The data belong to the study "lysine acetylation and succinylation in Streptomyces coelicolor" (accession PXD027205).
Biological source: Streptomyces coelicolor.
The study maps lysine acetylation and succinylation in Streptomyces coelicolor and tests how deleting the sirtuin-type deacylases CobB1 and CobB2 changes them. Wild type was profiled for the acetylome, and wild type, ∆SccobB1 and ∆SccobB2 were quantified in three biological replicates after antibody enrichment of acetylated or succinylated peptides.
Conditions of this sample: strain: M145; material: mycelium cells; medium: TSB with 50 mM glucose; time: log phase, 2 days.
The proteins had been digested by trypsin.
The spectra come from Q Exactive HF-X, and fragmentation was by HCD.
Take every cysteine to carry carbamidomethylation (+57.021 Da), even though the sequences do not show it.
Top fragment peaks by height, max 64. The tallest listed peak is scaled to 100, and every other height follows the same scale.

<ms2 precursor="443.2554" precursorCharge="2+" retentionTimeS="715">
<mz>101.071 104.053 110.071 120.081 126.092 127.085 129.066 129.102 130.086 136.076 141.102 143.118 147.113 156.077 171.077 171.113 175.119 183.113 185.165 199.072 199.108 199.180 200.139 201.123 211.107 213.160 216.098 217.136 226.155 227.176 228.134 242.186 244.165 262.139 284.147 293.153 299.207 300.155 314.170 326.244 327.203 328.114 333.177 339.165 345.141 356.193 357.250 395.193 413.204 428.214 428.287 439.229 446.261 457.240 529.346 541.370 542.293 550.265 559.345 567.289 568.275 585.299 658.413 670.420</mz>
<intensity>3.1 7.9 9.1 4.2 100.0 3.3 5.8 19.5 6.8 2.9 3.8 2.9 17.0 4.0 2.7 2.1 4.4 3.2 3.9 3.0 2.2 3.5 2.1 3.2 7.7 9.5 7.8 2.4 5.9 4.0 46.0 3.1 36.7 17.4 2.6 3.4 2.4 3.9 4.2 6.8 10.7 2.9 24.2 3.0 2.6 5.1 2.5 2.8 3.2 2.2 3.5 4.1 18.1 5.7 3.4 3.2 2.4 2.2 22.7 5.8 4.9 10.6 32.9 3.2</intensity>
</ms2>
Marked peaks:
| m/z | ion |
|---|---|
| 147.11 | y1+ |
| 244.17 | y2+ |
| 357.25 | y3+ |
| 428.29 | y4+ |
| 541.37 | y5+ |
| 670.42 | y6+ |
| 216.10 | b2+ |
| 345.14 | b3+ |
| 129.10 | y1-H2O+ |
| 130.09 | y1-NH3+ |
| 226.16 | y2-H2O+ |
| 199.07 | b2-NH3+ |
| 328.11 | b3-NH3+ |
First choice: TNELAIPK [confident, 99%]
Modified residues: none
Formula: C39H68N10O13
Matched intensity: 20%
Protein match: Large ribosomal subunit protein bL25 (rplY, Q9K3T9)
Position in protein: 68-75
Protein's organism: Streptomyces coelicolor
Precursor neutral mass: 884.496 Da
Stretches of unproven order: T1-N2